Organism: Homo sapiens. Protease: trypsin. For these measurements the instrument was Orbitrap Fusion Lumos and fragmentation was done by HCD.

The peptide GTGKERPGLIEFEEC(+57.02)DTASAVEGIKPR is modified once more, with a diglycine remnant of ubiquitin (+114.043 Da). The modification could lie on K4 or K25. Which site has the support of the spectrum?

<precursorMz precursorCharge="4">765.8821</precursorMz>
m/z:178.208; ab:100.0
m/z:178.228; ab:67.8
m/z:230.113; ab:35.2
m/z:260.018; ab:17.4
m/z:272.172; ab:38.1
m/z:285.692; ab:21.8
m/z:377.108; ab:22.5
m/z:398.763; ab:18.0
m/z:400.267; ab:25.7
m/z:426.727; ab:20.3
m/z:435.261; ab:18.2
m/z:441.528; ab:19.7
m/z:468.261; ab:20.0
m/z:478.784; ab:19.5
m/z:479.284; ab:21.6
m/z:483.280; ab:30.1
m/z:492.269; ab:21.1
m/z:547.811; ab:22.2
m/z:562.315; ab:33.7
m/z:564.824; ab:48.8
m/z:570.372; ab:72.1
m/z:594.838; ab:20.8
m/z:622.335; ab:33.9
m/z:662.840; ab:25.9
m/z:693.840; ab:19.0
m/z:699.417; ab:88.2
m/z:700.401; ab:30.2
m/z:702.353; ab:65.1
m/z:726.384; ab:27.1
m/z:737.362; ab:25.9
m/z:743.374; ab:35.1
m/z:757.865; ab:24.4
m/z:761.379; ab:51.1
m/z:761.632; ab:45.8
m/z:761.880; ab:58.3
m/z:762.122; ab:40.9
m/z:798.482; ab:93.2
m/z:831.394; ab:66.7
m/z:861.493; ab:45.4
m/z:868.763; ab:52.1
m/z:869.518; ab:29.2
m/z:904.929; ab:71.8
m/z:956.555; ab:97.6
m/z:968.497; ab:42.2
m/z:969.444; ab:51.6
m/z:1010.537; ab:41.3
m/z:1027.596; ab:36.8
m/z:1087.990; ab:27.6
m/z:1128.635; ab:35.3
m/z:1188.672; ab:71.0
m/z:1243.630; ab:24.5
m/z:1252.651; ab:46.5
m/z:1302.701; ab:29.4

Ion(s) y6+ at 699.417, y7+ at 798.482 and y9+ at 956.555: match for K4, no match for K25. The residue carrying it is K4: GTGK(+114.04)ERPGLIEFEEC(+57.02)DTASAVEGIKPR.

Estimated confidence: very high
Fragment matches:
272.172 y2+
400.267 y3+
570.372 y5+
285.692 y5++
699.417 y6+
798.482 y7+
869.518 y8+
435.261 y8++
956.555 y9+
478.784 y9++
1027.596 y10+
1128.635 y11+
564.824 y11++
622.335 y12++
702.353 y13++
831.394 y15++
904.929 y16++
969.444 y17++
743.374 b6+
1010.537 b9+
562.315 b10++
1252.651 b11+
693.840 y13-NH3++
757.865 y14-H2O++
1087.990 b19-NH3++
761.379 p-H2O++++
761.632 p-NH3++++
230.113 int(ASA)
479.284 y9++ M+1
761.880 p-NH3++++ M+1